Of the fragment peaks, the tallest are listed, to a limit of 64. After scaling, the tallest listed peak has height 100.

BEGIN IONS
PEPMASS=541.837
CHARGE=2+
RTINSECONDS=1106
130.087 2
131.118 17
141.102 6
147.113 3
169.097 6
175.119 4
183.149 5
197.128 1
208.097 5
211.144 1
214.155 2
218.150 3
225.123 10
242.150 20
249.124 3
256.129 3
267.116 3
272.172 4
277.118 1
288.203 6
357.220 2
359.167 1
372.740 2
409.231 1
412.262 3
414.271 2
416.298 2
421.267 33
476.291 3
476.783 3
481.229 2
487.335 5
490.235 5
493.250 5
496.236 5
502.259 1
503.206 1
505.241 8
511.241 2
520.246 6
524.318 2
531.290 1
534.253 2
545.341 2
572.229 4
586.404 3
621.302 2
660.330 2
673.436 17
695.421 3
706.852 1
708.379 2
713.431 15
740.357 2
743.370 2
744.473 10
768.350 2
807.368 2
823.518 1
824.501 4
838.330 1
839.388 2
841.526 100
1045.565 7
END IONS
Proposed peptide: LQPASVALRK (confidence 99%)
Modified residues: none; Formula: C48H87N15O13; Calculated mass: 1081.6608 Da; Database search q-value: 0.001; Order not shown by the fragments: L1-Q2, L8-R9
Fragment assignments: 130.087 -> y1-NH3, 141.102 -> int. PA-CO, 147.113 -> y1, 169.097 -> int. PA, 214.155 -> a2, 225.123 -> b2-NH3, 242.150 -> b2, 256.129 -> int. PAS, 372.740 -> y7++, 412.262 -> y8-H2O++, 416.298 -> y3, 421.267 -> y8++, 476.291 -> y9-H2O++, 476.783 -> y9-NH3++, 487.335 -> y4, 586.404 -> y5, 673.436 -> y6, 744.473 -> y7, 823.518 -> y8-H2O, 824.501 -> y8-NH3, 841.526 -> y8

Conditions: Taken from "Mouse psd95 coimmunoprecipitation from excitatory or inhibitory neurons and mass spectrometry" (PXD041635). Sample species: Mus musculus. The study identifies PSD95-associated proteins in excitatory versus inhibitory neurons of mouse brain. A Cre-dependent PSD95-GFP knock-in was expressed in CaMKII-positive excitatory or vGAT-positive inhibitory neurons, and PSD95 complexes were pulled down with a GFP nanobody for proteomic analysis. Sample details: genotype: PSD95-GFP knock-in, Cre in vGAT inhibitory neurons; neuron type: inhibitory; extract: GFP nanobody pull-down of PSD95 complexes. Peptides were generated by digestion with trypsin. Spectra were recorded on LTQ using HCD fragmentation.